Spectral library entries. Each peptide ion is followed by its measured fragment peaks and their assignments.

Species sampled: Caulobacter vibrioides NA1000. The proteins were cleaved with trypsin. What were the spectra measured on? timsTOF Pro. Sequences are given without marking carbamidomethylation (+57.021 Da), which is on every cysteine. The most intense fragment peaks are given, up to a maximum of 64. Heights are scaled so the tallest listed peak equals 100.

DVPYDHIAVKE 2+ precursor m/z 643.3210
258.141 2 y_2-H2O
276.156 2 y_2
312.208 2
329.219 2
341.179 5
345.221 2
358.215 2
359.188 2
398.704 2
407.706 2
413.258 2
430.267 2
441.231 2
441.248 2
442.253 3
446.257 4 y_4
451.162 2
483.334 2
488.246 3
513.214 3
516.318 3
517.319 4
522.263 3
526.290 3
527.770 2 y_9-NH3++
529.233 2
529.283 2
531.815 2
555.826 2
586.312 3
591.341 2
592.836 5
614.835 2
621.264 2
624.855 2
629.279 2
634.807 3 prec-NH3++
697.329 10 internal PYDHIA
717.408 2
758.422 2
768.394 3
774.365 4
782.421 2
796.395 13
810.460 3
811.424 2 y_7
826.477 33
827.442 2
833.408 3
840.355 2
862.441 2
911.433 3 b_8
924.484 7
927.525 11
974.487 3 y_8
1026.594 4
1044.592 2
1071.543 100 y_9
1167.630 7
1266.714 6
1268.570 6
1284.726 10
1285.569 14
1285.635 30 prec
Probability correct: 98%

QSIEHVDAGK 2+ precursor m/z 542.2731
275.168 7 y_3
284.101 2
294.139 2
311.172 3 b_3-H2O
312.151 2 b_3-NH3
314.090 2
314.166 2
329.180 2 b_3
344.125 2
352.152 2
362.084 2
369.178 2 y_7-H2O++
390.194 4 y_4
437.709 2
442.183 2
445.135 2
465.235 2
469.250 2 y_9-H2O++
480.214 3
489.272 2 y_5
497.692 4
498.223 2
498.683 2
502.218 2
510.691 3
511.748 3
512.730 2
513.243 2
515.327 20
520.172 2
521.191 2
524.266 6
532.794 2
533.302 4
533.743 4
549.273 2
550.257 4
552.244 2
566.290 2
571.247 14
573.249 2
578.253 9 b_5-NH3
594.287 4
620.319 3
626.325 13 y_6
690.225 2
694.356 3 b_6
696.304 2
698.244 2
737.363 4 y_7-H2O
747.361 7
752.383 2
755.370 5 y_7
792.352 6 b_7-NH3
868.451 6 y_8
920.406 3 b_9-NH3
921.426 2
937.426 4 b_9
939.410 2
941.435 2
955.463 7
955.487 3 y_9
1049.518 4
1065.519 100
Probability correct: 99%

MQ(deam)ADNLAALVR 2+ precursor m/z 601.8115
233.095 12 a_2
257.161 4 y_2-NH3
261.091 4 b_2
356.086 3
363.148 3
381.693 3
387.270 8 y_3
387.281 7
398.209 3
423.693 5
427.057 3
430.188 4
450.735 4
455.241 4
458.304 6 y_4
458.316 4
469.174 5
485.228 3
485.308 3
485.720 3
488.729 6
490.278 3
500.215 3
502.683 4
507.209 3
509.916 5
527.693 4
529.346 30 y_5
544.172 7 b_5-NH3
554.285 5
556.298 4
563.736 3
568.812 3
570.411 3
579.188 4
580.236 3
581.202 3
584.229 5
587.288 3
593.783 5
607.275 3
621.330 4
629.263 3
666.283 4
674.276 4 b_6
719.361 15
741.292 4
757.360 3
757.462 18
809.385 4
818.428 20
832.519 4
833.404 3
855.473 4
871.499 13 y_8
942.535 37 y_9
943.589 4
954.506 4
960.507 5
965.494 100
1096.534 9
1101.522 3
1143.618 11
1201.487 14
Probability correct: 95%